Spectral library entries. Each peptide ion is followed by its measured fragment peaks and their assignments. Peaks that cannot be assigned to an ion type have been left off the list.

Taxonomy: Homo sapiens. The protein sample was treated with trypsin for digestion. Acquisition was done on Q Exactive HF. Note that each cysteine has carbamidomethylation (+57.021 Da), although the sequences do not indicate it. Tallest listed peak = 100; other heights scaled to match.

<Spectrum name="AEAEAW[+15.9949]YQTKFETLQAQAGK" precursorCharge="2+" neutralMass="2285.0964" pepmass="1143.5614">
<productMz>129.103 130.087 136.077 147.114 173.094 200.105 201.088 204.135 272.127 274.121 275.173 383.158 386.206 401.167 403.234 472.211 474.273 585.312 602.329 674.291 715.416 816.471 837.354 898.958 943.486 945.507 1066.475 1092.570 1134.565 1135.056 1220.669 1321.700 1432.761 1449.768 1612.851 1796.916</productMz>
<relInt>55.71 14.05 21.43 30.23 18.05 26.38 100.00 61.71 76.93 17.54 75.79 24.11 27.79 39.11 39.14 23.09 52.46 13.81 37.07 21.86 18.27 34.59 23.73 46.36 20.66 36.34 15.38 52.00 15.68 37.54 29.27 44.32 21.96 34.05 36.50 21.43</relInt>
<ann>"y1-H2O" "y1-NH3" "imm. Y" "y1" "a2" "int QA" "b2" "y2" "b3" "int AW[+15.9949]" "y3" "b4-H2O" "y4-NH3" "b4" "y4" "b5" "y5" "y6-NH3" "y6" "b6" "y7" "y8" "b7" "y15-H2O(2+)" "y16(2+)" "y9" "b9" "y10" "precursor-H2O(2+)" "precursor-NH3(2+)" "y11" "y12" "y13-NH3" "y13" "y14" "y15-H2O"</ann>
</Spectrum>
Estimated confidence: probable

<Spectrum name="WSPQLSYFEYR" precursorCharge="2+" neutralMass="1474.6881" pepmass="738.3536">
<productMz>120.081 136.076 159.092 173.129 175.120 198.124 201.124 226.120 246.125 274.120 313.155 338.184 339.202 426.238 467.226 544.266 593.286 601.798 614.296 777.357 864.392 977.477 1088.512 1105.538 1202.589 1289.627</productMz>
<relInt>21.22 26.78 29.20 9.72 35.64 23.13 7.89 81.01 7.81 5.97 7.03 28.22 15.32 6.87 8.16 11.01 17.14 25.10 17.58 24.78 90.33 100.00 19.04 37.50 60.06 12.43</relInt>
<ann>"imm. F" "imm. Y" "imm. W" "int LS-CO" "y1" "int PQ-CO" "int LS" "int PQ" "a2" "b2" "int SPQ" "y2" "int PQL" "int SPQL" "y3" "y8-H2O(2+)" "y9-NH3(2+)" "y9(2+)" "y4" "y5" "y6" "y7" "y8-NH3" "y8" "y9" "y10"</ann>
</Spectrum>
Estimated confidence: secure